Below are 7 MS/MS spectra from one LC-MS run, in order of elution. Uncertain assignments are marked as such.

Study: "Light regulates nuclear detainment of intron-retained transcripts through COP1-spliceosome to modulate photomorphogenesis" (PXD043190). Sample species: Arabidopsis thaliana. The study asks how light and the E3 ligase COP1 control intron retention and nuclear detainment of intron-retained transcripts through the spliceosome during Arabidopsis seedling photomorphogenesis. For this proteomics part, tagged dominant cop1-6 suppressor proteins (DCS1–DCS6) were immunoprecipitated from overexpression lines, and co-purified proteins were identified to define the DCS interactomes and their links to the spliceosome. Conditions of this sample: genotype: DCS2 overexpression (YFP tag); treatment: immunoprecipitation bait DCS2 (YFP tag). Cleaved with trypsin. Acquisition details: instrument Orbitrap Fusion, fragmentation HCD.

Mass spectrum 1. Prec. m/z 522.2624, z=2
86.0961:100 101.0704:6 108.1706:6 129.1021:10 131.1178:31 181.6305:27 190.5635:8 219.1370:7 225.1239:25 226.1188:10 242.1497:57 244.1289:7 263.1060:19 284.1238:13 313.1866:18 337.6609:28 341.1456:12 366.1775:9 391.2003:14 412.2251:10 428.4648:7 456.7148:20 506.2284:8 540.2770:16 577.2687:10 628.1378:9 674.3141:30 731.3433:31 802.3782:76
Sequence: IQAGPADKPM(ox)
Match probability: 0.99
Cleavage: one end was not made by the enzyme
Annotation:
mz,ion
86.0961,L/I immonium
802.3782,y8
242.1497,b2
731.3433,y7
674.3141,y6
337.6609,y6++
225.1239,b2-NH3
456.7148,y9-H2O++
263.1060,y2
313.1866,b3
391.2003,y3
284.1238,int. PAD
341.1456,int. GPAD
577.2687,y5
226.1188,int. AGP
366.1775,y7++
506.2284,y4
244.1289,int. DK
101.0704,Q immonium

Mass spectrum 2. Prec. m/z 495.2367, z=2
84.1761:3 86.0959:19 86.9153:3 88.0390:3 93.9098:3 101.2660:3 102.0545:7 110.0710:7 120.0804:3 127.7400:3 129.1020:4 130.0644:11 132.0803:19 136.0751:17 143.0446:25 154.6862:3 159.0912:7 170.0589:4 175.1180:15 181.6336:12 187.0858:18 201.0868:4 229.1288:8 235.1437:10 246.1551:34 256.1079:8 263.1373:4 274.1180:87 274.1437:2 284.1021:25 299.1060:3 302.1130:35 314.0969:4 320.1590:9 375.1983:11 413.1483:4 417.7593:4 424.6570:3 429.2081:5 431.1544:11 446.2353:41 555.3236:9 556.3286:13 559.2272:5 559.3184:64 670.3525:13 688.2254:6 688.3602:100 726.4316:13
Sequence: DWELAEAR
Match probability: 0.99
Cleavage: one end was not made by the enzyme
Annotation:
mz,ion
688.3602,y6
274.1180,a2
559.3184,y5
446.2353,y4
302.1130,b2
246.1551,y2
284.1021,b2-H2O
86.0959,L/I immonium
175.1180,y1
670.3525,y6-H2O
375.1983,y3
431.1544,b3
229.1288,y2-NH3
102.0545,E immonium
159.0912,W immonium
429.2081,y4-NH3
201.0868,int. AE
413.1483,b3-H2O
88.0390,a1

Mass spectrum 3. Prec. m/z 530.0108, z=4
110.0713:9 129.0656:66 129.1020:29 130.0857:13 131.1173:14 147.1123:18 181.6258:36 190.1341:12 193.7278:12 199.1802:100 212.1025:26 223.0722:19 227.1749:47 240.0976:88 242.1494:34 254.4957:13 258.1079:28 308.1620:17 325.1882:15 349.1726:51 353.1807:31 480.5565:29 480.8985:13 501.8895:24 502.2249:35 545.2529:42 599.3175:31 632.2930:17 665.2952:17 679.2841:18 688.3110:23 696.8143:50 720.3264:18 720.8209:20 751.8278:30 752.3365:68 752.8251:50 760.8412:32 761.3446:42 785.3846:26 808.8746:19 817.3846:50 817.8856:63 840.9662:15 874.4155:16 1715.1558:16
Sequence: EQIILQEKEMM(ox)EHLSDK
Match probability: 0.55
Competing matches: EQIILQEKEM(ox)MEHLSDK (0.45)
Annotation, taking the likeliest candidate:
mz,ion
199.1802,int. II-CO
240.0976,b2-H2O
752.3365,y12-NH3++
817.8856,y13++ 13C
349.1726,y3
696.8143,y11++
817.3846,y13++
227.1749,int. II
545.2529,y13+++
761.3446,y12++ 13C
242.1494,int. QI
760.8412,y12++
599.3175,y5
353.1807,b3-H2O
751.8278,y12-H2O++
129.1020,y1-H2O
258.1079,b2
785.3846,y13-CH4SO++
808.8746,y13-NH3++
147.1123,y1
632.2930,y10++
130.0857,y1-NH3
110.0713,H immonium

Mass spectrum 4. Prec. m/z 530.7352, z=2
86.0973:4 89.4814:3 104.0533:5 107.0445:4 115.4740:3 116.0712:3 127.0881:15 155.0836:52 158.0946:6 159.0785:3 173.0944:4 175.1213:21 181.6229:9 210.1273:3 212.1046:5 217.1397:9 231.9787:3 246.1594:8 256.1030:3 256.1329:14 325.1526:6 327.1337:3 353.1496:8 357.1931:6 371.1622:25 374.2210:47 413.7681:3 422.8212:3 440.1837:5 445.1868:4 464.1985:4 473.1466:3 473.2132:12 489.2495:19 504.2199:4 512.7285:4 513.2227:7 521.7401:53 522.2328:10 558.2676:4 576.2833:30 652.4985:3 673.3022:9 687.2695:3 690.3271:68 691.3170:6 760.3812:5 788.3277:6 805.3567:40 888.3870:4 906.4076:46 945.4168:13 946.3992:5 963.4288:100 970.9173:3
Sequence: PGTDNSDQAR
Match probability: 0.99
Cleavage: one end was not made by the enzyme
Annotation:
mz,ion
963.4288,y9
690.3271,y6
521.7401,precursor-H2O++
155.0836,b2
374.2210,y3
906.4076,y8
805.3567,y7
576.2833,y5
371.1622,b4
175.1213,y1
489.2495,y4
127.0881,a2
256.1329,b3
945.4168,y9-H2O
473.2132,y9-H2O++
522.2328,precursor-NH3++
673.3022,y6-NH3
353.1496,b4-H2O
246.1594,y2
357.1931,y3-NH3
158.0946,y1-NH3
788.3277,y7-NH3
946.3992,y9-NH3
558.2676,y5-H2O
888.3870,y8-H2O
159.0785,int. GT
687.2695,b7

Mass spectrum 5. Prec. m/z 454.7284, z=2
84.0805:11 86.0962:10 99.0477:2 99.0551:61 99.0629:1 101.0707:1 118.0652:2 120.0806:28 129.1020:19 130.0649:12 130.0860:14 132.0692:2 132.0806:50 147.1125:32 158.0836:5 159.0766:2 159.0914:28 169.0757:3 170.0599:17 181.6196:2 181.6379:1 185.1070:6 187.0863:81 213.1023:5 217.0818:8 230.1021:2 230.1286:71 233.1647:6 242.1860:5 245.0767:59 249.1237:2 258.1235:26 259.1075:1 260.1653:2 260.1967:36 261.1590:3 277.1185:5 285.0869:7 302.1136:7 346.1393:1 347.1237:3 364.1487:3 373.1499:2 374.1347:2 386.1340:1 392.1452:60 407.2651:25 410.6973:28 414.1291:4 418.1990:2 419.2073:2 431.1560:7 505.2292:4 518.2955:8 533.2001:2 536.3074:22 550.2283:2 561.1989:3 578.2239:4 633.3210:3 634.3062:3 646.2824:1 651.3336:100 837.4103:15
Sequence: AWDEFLK
Match probability: 0.99
Cleavage: one end was not made by the enzyme
Annotation:
mz,ion
651.3336,y5
230.1286,a2
392.1452,int. DEF
245.0767,int. DE
260.1967,y2
147.1125,y1
120.0806,F immonium
410.6973,y6-NH3++
159.0914,W immonium
258.1235,b2
407.2651,y3
536.3074,y4
129.1020,y1-H2O
837.4103,y6
130.0860,y1-NH3
84.0805,K-NH3 immonium
86.0962,L/I immonium
518.2955,y4-H2O
217.0818,int. DE-CO
302.1136,int. WD
431.1560,int. WDE
233.1647,int. FL-CO
277.1185,int. EF
242.1860,y2-H2O
505.2292,int. DEFL
578.2239,int. WDEF
634.3062,y5-NH3
261.1590,int. FL
633.3210,y5-H2O
249.1237,int. EF-CO
374.1347,int. DEF-H2O
419.2073,y6++
373.1499,b3
259.1075,int. EF-H2O

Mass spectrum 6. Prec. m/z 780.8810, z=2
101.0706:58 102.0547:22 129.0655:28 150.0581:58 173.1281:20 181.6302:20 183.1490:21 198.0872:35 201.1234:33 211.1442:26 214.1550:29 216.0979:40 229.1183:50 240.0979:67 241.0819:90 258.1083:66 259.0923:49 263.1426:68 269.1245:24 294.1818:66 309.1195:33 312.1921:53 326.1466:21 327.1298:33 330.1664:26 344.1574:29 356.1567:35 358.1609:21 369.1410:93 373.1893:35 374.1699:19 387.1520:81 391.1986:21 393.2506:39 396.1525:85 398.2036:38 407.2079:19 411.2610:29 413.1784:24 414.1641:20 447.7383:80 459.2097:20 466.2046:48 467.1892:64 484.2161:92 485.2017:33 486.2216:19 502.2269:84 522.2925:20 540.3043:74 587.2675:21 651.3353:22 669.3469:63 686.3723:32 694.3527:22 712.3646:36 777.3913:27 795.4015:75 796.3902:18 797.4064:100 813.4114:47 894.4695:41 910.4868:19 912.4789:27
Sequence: QSQSAPLTVEEQIM
Match probability: 0.99
Cleavage: one end was not made by the enzyme
Annotation:
mz,ion
369.1410,int. EEQ-H2O
484.2161,b5-H2O
502.2269,b5
387.1520,int. EEQ
795.4015,b8-H2O
540.3043,int. PLTVE
263.1426,y2
294.1818,int. PLT-H2O
669.3469,int. PLTVEE
150.0581,y1
101.0706,a1
312.1921,int. PLT
813.4114,b8
894.4695,b9-H2O
216.0979,b2
712.3646,b7
373.1893,y3-H2O
198.0872,b2-H2O
327.1298,b3-NH3
485.2017,b5-NH3
411.2610,int. PLTV
344.1574,b3
912.4789,b9
330.1664,int. TVE
413.1784,b4-H2O
694.3527,b7-H2O
102.0547,E immonium
326.1466,b3-H2O
358.1609,int. VEE
391.1986,y3
459.2097,int. TVEE
414.1641,b4-NH3
486.2216,int. VEEQ
374.1699,y3-NH3
796.3902,b8-NH3

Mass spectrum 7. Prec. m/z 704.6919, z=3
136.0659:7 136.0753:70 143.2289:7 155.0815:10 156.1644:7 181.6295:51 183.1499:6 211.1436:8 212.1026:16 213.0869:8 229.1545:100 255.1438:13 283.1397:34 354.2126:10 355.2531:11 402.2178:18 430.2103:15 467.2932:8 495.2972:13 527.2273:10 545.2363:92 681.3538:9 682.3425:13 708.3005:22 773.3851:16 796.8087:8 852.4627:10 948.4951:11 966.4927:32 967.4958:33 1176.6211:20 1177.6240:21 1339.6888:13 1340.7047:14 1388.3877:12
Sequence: IGGGPLGEGLDPLYPGGAFDPL
Match probability: 0.90
Cleavage: one end was not made by the enzyme
Annotation:
mz,ion
229.1545,y2
545.2363,int. PGGAFD
136.0753,Y immonium
283.1397,int. PGGA
967.4958,b11 13C
966.4927,b11
1177.6240,b13 13C
1176.6211,b13
212.1026,int. GGP
773.3851,y8
430.2103,int. PGGAF
1339.6888,b14
495.2972,b6
948.4951,b11-H2O
681.3538,b8
211.1436,y2-H2O